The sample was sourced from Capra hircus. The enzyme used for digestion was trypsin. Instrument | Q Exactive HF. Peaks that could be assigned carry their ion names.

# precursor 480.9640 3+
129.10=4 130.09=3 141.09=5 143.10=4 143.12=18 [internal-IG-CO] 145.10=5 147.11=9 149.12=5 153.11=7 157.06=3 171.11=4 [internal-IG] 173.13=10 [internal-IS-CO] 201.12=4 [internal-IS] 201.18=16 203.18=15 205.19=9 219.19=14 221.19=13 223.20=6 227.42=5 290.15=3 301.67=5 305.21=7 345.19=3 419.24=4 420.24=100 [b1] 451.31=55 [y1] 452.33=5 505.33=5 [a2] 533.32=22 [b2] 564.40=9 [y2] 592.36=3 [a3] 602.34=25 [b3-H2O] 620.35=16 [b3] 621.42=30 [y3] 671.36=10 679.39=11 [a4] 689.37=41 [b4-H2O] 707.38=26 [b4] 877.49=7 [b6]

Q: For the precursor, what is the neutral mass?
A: 1439.870 Da, from (m/z − 1.00728) × 3.

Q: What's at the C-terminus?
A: Lysine, symbol K.

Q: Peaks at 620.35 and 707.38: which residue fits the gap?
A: The step is 87.03; serine (S) has residue mass 87.03 and matches it.

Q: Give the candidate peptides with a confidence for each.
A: (itraq8)-DISSIGLK(itraq8) [secure, 99%]

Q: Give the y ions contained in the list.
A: y1, y2 and y3.

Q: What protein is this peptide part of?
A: TATA-binding protein interacting (TIP20) domain-containing protein (A0A8C2NHA8), residues 104 to 111 (other genes whose proteins hold it: 5).

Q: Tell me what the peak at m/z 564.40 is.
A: m/z 564.40, ion y2, the last 2 residues (LK), charge 1+.